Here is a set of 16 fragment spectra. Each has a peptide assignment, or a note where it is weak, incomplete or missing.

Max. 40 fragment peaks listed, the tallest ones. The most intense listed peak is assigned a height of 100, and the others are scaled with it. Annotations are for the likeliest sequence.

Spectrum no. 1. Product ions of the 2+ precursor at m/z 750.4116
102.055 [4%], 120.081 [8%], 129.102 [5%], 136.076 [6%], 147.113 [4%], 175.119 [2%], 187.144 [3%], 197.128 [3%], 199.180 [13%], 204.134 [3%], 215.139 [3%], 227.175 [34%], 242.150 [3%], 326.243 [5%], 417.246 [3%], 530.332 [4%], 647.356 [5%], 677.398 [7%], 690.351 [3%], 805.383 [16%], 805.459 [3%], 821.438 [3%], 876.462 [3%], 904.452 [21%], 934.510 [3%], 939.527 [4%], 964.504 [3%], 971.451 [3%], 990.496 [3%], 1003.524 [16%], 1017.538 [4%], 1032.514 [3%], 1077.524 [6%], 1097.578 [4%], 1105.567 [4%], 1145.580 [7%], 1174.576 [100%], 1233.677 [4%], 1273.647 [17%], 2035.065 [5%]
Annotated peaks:
- 147.11: y1 +K
- 204.13: y2 +G
- 647.36: y6
- 990.50: y9 +DQ[+0.9840]V
- 1077.52: y10 +S
- 1174.58: y11 +P
- 1273.65: y12 +V
- 227.18: b2 +LL
- 326.24: b3 +V
- 129.10: y1-H2O
- 199.18: a2
- 197.13: internal-VP
Putative IDs:
* LLVPSDQ[+0.9840]VGC[+57.0215]IIGK - 0.95
Formula: C66H114N16O21S

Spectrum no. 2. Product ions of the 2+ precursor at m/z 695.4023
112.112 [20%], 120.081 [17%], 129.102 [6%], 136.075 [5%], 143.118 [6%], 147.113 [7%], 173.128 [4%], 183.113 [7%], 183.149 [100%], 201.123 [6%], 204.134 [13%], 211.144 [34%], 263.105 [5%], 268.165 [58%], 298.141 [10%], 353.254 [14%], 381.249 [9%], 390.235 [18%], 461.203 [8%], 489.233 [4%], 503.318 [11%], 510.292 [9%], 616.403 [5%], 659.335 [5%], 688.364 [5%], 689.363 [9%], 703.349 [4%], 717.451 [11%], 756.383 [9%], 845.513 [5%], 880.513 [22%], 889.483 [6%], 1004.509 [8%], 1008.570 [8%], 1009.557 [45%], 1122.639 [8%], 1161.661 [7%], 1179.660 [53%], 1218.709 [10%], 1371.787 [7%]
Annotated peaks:
- 147.11: y1 +K
- 204.13: y2 +G
- 390.24: y4 +SV
- 503.32: y5 +I
- 616.40: y6 +I
- 717.45: y7 +T
- 880.51: y8 +Y
- 1009.56: y9 +E
- 1122.64: y10 +I
- 1179.66: y11 +G
- 211.14: b2 +[+26.0157]-AL
- 268.17: b3 +G
- 381.25: b4 +I
- 510.29: b5 +E
- 129.10: y1-H2O
- 1161.66: y11-H2O
- 183.15: a2
- 353.25: a4
- 173.13: internal-IS-CO
- 183.11: internal-IS-H2O
- 201.12: internal-IS
- 136.08: imm Y
Putative IDs:
* [+26.0157]-ALGIEYTIISVGK - 0.75
* other - 0.25

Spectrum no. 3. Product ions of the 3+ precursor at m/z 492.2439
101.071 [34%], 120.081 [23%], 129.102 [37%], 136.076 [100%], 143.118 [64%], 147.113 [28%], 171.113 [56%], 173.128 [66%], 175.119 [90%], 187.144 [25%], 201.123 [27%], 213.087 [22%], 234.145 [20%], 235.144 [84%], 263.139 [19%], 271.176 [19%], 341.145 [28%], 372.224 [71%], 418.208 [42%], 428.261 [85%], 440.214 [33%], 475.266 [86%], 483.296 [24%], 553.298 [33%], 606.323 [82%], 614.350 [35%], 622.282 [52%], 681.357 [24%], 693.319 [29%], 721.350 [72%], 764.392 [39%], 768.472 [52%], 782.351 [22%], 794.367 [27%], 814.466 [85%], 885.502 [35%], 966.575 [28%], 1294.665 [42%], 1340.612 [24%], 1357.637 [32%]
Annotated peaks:
- 147.11: y1 +K
- 234.15: y2 +S
- 622.28: y5 +EGW[+15.9949]
- 693.32: y6 +A
- 794.37: y7 +T
- 440.21: b4
- 553.30: b5 +L
- 681.36: b6 +Q
- 129.10: y1-H2O
- 418.21: y3-H2O
- 1357.64: y12-H2O
- 764.39: b7-H2O
- 101.07: imm Q
Putative IDs:
* VPDQLQTAEGW[+15.9949]SK - 0.70
* other - 0.30

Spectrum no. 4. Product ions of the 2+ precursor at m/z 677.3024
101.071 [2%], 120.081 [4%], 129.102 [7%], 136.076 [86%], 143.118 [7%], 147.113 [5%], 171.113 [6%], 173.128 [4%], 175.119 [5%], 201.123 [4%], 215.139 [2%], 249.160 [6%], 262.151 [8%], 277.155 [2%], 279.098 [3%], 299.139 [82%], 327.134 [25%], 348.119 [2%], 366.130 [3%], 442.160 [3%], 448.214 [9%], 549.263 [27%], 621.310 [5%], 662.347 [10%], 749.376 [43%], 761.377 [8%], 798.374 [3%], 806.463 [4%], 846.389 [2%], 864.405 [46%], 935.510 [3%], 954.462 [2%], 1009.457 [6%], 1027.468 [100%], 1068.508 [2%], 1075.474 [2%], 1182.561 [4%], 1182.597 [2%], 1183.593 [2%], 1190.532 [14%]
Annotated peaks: no assignments
Putative IDs: no peptide assigned

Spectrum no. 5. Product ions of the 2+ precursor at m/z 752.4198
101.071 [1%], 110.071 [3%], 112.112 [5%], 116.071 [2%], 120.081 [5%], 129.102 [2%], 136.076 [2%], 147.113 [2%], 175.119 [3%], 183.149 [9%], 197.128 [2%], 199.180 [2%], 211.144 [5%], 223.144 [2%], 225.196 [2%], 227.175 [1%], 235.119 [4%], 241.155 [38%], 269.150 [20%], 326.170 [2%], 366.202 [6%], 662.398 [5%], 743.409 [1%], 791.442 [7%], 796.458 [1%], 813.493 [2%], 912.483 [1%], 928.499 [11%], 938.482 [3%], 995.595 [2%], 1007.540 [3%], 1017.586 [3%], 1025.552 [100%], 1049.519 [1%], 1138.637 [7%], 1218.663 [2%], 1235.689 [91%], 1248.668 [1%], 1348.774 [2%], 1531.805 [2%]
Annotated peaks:
- 175.12: y1 +R
- 662.40: y5
- 791.44: y6 +E
- 928.50: y7 +H
- 1025.55: y8 +P
- 1138.64: y9 +L
- 1235.69: y10 +P
- 1348.77: y11 +I
- 269.15: b2 +[+26.0157]-EI
- 366.20: b3 +P
- 1007.54: y8-H2O
- 1218.66: y10-NH3
- 241.16: a2
- 743.41: precursor-H2O²⁺
- 183.15: internal-IP-CO
- 199.18: internal-IL-CO
- 211.14: internal-IP
- 227.18: internal-IL
- 235.12: internal-PH
- 110.07: imm H
- 120.08: imm F
Putative IDs:
* [+26.0157]-EIPLPHEFILNR - 0.90

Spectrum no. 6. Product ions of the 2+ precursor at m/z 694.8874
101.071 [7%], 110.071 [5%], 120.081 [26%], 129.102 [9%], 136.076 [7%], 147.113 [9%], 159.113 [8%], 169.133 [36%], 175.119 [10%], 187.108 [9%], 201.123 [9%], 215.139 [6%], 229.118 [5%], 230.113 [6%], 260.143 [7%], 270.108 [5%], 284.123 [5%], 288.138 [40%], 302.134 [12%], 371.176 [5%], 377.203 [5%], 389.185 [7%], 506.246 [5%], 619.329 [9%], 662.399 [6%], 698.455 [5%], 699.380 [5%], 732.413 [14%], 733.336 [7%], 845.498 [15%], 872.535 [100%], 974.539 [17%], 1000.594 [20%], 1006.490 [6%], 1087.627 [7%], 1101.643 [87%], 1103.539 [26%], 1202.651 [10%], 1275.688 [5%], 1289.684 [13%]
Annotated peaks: no assignments
Putative IDs: no peptide assigned

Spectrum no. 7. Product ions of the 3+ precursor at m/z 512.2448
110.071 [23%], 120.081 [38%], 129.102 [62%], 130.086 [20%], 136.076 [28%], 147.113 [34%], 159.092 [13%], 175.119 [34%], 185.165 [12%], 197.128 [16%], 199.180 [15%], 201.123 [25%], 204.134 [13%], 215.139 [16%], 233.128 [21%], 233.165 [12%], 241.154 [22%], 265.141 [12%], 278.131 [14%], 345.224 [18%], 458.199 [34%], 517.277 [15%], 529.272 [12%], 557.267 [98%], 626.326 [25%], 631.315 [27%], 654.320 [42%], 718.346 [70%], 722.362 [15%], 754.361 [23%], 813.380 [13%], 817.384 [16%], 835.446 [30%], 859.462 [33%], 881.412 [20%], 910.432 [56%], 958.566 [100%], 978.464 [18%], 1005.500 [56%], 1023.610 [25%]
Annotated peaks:
- 175.12: y1 +R
- 345.22: y3 +GL
- 517.28: y5 +GN[+0.9840]
- 631.32: y6 +N
- 718.35: y7 +S
- 881.41: y8 +Y
- 978.46: y9 +P
- 458.20: b4
- 557.27: b5 +V
- 654.32: b6 +P
- 817.38: b7 +Y
- 529.27: a5
- 626.33: a6
- 136.08: imm Y
Putative IDs:
* GRDEVPYSNGN[+0.9840]GLR - 0.95
Formula: C63H99N21O24

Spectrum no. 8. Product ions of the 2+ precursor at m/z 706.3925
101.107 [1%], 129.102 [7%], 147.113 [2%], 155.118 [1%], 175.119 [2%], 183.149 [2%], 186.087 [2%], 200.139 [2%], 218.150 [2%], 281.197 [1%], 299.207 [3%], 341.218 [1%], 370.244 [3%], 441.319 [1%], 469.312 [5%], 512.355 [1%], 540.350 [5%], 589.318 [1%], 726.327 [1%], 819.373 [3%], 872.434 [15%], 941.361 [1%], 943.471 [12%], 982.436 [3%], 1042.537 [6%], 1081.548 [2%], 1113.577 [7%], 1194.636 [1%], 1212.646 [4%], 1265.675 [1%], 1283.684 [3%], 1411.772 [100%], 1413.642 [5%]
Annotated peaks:
- 147.11: y1 +K
- 218.15: y2 +A
- 589.32: y5 +EEL
- 872.43: y8 +PAD
- 943.47: y9 +A
- 1042.54: y10 +V
- 1113.58: y11 +A
- 1212.65: y12 +V
- 1283.68: y13 +A
- 200.14: b2 +KA
- 299.21: b3 +V
- 370.24: b4 +A
- 469.31: b5 +V
- 540.35: b6 +A
- 1081.55: b11
- 1194.64: b12 +L
- 1265.68: b13 +A
- 129.10: y1-H2O
- 281.20: b3-H2O
- 101.11: a1
- 441.32: a5
- 512.36: a6
- 1411.77: precursor
- 341.22: internal-AVAV
Putative IDs:
* KAVAVAPADEELAK - 0.75
* other - 0.25

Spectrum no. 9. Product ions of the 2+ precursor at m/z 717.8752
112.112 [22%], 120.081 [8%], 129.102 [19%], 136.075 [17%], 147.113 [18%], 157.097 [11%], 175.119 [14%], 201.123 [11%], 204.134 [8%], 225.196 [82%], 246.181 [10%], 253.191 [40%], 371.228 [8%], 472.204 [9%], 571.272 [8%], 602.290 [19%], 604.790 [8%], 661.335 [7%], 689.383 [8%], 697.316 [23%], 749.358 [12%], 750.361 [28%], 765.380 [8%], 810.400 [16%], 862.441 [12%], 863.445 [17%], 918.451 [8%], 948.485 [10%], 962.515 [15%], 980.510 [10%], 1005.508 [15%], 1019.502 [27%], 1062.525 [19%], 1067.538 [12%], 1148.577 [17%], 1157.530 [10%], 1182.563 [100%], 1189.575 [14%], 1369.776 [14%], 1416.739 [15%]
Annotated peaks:
- 147.11: y1 +K
- 246.18: y2 +V
- 689.38: y6
- 918.45: y8 +ND
- 1019.50: y9 +T
- 1182.56: y10 +Y
- 253.19: b2 +[+26.0157]-LI
- 1189.58: b10
- 129.10: y1-H2O
- 112.11: a1
- 225.20: a2
- 136.08: imm Y
Putative IDs:
* [+26.0157]-LIYTNDKGEEVK - 0.25
* other - 0.75

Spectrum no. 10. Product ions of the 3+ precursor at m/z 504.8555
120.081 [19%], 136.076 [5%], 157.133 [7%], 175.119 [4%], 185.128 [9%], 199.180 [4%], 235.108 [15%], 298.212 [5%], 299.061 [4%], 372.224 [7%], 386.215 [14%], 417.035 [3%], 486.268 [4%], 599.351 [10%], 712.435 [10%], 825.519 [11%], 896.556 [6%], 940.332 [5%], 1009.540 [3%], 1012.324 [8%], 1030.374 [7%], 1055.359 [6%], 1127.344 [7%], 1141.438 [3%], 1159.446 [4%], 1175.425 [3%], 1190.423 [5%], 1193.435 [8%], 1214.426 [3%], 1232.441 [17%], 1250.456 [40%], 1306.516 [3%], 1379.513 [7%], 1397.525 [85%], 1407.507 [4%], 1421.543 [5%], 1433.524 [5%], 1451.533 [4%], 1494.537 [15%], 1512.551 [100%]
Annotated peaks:
- 175.12: y1 +R
- 386.22: y4 +GPG
- 1030.37: y9
- 1193.44: y10 +Y
- 1250.46: y11 +G
- 1397.53: y12 +F
- 1127.34: b9
- 1175.43: y10-H2O
- 1232.44: y11-H2O
- 1379.51: y12-H2O
- 235.11: a2
- 1512.55: precursor
- 120.08: imm F
- 136.08: imm Y
Putative IDs:
* DFGYSFPC[+57.0215]DGPGR + a calcium ion in place of two protons (+37.947 Da) (site open) - 0.90

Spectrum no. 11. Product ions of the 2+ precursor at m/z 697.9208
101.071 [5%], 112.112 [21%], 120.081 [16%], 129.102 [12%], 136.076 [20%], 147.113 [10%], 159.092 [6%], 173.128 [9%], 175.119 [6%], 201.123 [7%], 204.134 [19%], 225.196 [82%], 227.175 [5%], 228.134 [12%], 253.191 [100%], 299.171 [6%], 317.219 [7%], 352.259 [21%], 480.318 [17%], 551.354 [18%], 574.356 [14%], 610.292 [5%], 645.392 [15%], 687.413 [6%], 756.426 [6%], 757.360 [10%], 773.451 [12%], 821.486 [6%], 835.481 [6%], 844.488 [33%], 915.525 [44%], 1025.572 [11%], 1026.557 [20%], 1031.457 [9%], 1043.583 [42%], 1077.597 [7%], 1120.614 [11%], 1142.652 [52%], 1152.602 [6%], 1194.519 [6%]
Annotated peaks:
- 147.11: y1 +K
- 204.13: y2 +G
- 317.22: y3 +I
- 574.36: y6 +GSL
- 645.39: y7 +A
- 773.45: y8 +Q
- 844.49: y9 +A
- 915.53: y10 +A
- 1043.58: y11 +Q
- 1142.65: y12 +V
- 253.19: b2 +[+26.0157]-LL
- 352.26: b3 +V
- 480.32: b4 +Q
- 551.35: b5 +A
- 821.49: b8 +AQA
- 129.10: y1-H2O
- 756.43: y8-NH3
- 1025.57: y11-H2O
- 1026.56: y11-NH3
- 112.11: a1
- 225.20: a2
- 173.13: internal-SL-CO
- 201.12: internal-SL
- 227.18: internal-LI
- 228.13: internal-VQ
- 299.17: internal-VQA
- 101.07: imm Q
Putative IDs:
* [+26.0157]-LLVQAAQAGSLIGK - 0.85
* other - 0.15

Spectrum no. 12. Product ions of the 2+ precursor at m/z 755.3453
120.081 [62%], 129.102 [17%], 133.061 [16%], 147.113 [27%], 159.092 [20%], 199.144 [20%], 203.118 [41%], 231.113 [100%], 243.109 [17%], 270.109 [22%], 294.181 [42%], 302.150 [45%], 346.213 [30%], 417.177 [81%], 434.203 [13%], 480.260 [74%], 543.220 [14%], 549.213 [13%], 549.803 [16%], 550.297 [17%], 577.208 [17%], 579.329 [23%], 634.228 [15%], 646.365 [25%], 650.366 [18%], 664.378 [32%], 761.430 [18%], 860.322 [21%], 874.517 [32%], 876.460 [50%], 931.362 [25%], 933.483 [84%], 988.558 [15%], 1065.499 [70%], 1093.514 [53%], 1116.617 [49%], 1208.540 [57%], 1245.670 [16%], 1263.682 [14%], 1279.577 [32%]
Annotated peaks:
- 147.11: y1 +K
- 294.18: y2 +F
- 480.26: y3 +W
- 579.33: y4 +V
- 650.37: y5 +A
- 876.46: y7 +PE
- 933.48: y8 +G
- 1093.51: y9 +C[+57.0215]
- 1208.54: y10 +D
- 1279.58: y11 +A
- 231.11: b2 +[+26.0157]-FG
- 302.15: b3 +A
- 417.18: b4 +D
- 577.21: b5 +C[+57.0215]
- 634.23: b6 +G
- 860.32: b8 +PE
- 931.36: b9 +A
- 129.10: y1-H2O
- 203.12: a2
- 549.21: a5
- 120.08: imm F
- 159.09: imm W
Putative IDs:
* [+26.0157]-FGADC[+57.0215]GPEAVWFK - 0.90

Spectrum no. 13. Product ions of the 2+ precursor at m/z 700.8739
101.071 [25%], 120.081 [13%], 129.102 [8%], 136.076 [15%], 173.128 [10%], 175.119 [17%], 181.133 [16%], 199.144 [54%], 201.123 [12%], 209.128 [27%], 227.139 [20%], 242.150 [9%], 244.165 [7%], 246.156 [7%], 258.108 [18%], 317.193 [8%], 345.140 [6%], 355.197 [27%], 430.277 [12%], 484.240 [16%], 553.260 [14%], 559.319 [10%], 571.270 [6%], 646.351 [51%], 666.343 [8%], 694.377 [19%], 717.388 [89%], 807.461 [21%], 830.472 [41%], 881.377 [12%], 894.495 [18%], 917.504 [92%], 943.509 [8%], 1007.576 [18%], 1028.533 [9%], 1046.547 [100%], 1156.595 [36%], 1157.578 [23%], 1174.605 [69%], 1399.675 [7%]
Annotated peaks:
- 175.12: y1 +R
- 246.16: y2 +A
- 317.19: y3 +A
- 430.28: y4 +L
- 559.32: y5 +E
- 646.35: y6 +S
- 717.39: y7 +A
- 830.47: y8 +L
- 917.50: y9 +S
- 1046.55: y10 +E
- 1174.61: y11 +Q
- 227.14: b2 +[+42.0106]-AL
- 355.20: b3 +Q
- 484.24: b4 +E
- 571.27: b5 +S
- 1028.53: y10-H2O
- 1156.60: y11-H2O
- 1157.58: y11-NH3
- 209.13: b2-H2O
- 553.26: b5-H2O
- 666.34: b6-H2O
- 199.14: a2
- 173.13: internal-SL-CO
- 201.12: internal-SL
- 242.15: internal-LQ
- 258.11: internal-QE
- 345.14: internal-QES
- 101.07: imm Q
Putative IDs:
* [+42.0106]-ALQESLASELAAR - 0.85
* other - 0.15
Formula: C59H101N17O22

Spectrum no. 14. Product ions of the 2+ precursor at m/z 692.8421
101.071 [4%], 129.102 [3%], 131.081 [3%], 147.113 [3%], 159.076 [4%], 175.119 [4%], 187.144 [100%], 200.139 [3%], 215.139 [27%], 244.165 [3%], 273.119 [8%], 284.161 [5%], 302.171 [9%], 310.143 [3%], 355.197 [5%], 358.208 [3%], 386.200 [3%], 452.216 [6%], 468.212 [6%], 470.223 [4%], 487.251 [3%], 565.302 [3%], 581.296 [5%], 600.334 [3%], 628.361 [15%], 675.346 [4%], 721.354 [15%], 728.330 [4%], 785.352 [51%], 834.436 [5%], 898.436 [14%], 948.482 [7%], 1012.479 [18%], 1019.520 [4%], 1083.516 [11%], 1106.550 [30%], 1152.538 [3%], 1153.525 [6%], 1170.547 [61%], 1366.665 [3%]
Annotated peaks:
- 147.11: y1 +K
- 310.14: y2 +M[+31.9898]
- 468.21: y4 +GT
- 581.30: y5 +L
- 728.33: y6 +M[+15.9949]
- 785.35: y7 +G
- 898.44: y8 +I
- 1012.48: y9 +N
- 1083.52: y10 +A
- 1170.55: y11 +S
- 215.14: b2 +TI
- 302.17: b3 +S
- 487.25: b5 +AN
- 600.33: b6 +I
- 129.10: y1-H2O
- 721.35: y7-CH4SO
- 834.44: y8-CH4SO
- 948.48: y9-CH4SO
- 1019.52: y10-CH4SO
- 1106.55: y11-CH4SO
- 1152.54: y11-H2O
- 1153.53: y11-NH3
- 284.16: b3-H2O
- 355.20: b4-H2O
- 470.22: b5-NH3
- 187.14: a2
- 131.08: internal-SA-CO
- 159.08: internal-SA
- 273.12: internal-SAN
- 386.20: internal-ISAN
Putative IDs:
* TISANIGM[+15.9949]LGTM[+31.9898]K - 0.90
Formula: C56H101N15O21S2

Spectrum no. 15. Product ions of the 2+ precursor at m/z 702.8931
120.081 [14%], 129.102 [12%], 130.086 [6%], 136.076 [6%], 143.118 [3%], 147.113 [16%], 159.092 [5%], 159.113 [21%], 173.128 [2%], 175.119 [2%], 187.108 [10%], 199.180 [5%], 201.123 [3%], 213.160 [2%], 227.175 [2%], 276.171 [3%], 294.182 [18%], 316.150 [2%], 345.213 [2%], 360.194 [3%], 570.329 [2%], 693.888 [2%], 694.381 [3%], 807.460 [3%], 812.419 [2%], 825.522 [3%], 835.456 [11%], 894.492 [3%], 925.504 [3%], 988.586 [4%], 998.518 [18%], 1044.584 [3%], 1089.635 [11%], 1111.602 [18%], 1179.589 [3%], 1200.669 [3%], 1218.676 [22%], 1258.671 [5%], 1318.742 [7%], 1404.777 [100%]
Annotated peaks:
- 147.11: y1 +K
- 294.18: y2 +F
- 570.33: y4 +YI
- 825.52: y6 +K[+14.0157]I
- 988.59: y7 +Y
- 1089.64: y8 +T
- 1218.68: y9 +E
- 187.11: b2 +SV
- 316.15: b3 +E
- 835.46: b7
- 998.52: b8 +Y
- 1111.60: b9 +I
- 1258.67: b10 +F
- 129.10: y1-H2O
- 130.09: y1-NH3
- 276.17: y2-H2O
- 1200.67: y9-H2O
- 159.11: a2
- 807.46: a7
- 693.89: precursor-H2O²⁺
- 694.38: precursor-NH3²⁺
- 1404.78: precursor
- 120.08: imm F
- 136.08: imm Y
Putative IDs:
* SVETYK[+14.0157]IYIFK - 0.90
Formula: C69H105N13O18

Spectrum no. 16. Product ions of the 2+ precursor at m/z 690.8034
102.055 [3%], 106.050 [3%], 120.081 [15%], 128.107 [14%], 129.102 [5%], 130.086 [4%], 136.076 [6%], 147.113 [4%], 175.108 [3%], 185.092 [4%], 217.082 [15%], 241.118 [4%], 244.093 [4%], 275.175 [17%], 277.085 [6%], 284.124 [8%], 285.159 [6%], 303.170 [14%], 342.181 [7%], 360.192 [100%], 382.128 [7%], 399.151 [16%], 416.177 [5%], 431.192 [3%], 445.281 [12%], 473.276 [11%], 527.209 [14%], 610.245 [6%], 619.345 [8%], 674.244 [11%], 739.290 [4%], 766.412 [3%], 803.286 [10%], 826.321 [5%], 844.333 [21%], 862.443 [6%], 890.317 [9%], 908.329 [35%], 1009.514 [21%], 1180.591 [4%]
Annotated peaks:
- 106.05: y1 +S
- 382.13: y3 +M[+15.9949]E
- 908.33: y8
- 303.17: b2 +[+42.0106]-IF
- 360.19: b3 +G
- 473.28: b4 +L
- 217.08: y2-H2O
- 844.33: y8-CH4SO
- 890.32: y8-H2O
- 285.16: b2-H2O
- 342.18: b3-H2O
- 128.11: a1
- 275.18: a2
- 445.28: a4
- 244.09: internal-DQ
- 277.09: internal-M[+15.9949]E
- 284.12: internal-PGE
- 399.15: internal-PGED
- 527.21: internal-PGEDQ
- 674.24: internal-PGEDQM[+15.9949]
- 102.06: imm E
- 120.08: imm F
Putative IDs:
* [+42.0106]-IFGLPGEDQM[+15.9949]ES - 0.35
* other - 0.65

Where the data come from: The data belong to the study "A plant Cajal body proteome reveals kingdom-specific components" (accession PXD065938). The sample under study is from Nicotiana benthamiana. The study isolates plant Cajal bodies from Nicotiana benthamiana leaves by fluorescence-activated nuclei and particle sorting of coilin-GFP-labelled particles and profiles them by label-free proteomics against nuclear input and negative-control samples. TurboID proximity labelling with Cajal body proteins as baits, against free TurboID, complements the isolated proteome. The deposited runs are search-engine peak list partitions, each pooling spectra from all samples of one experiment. Formaldehyde-fixed leaves; FANS then FAPS of CoilinA-GFP particles, ultracentrifugation; or TurboID biotin labelling with streptavidin enrichment. SDS-PAGE in-gel digestion, C18 StageTips; nanoLC-MS/MS on Exploris 480 (top20 HCD) or Q Exactive HF (top7). Cleaved with trypsin. Charge deconvolution was applied to those fragments whose charge was readable.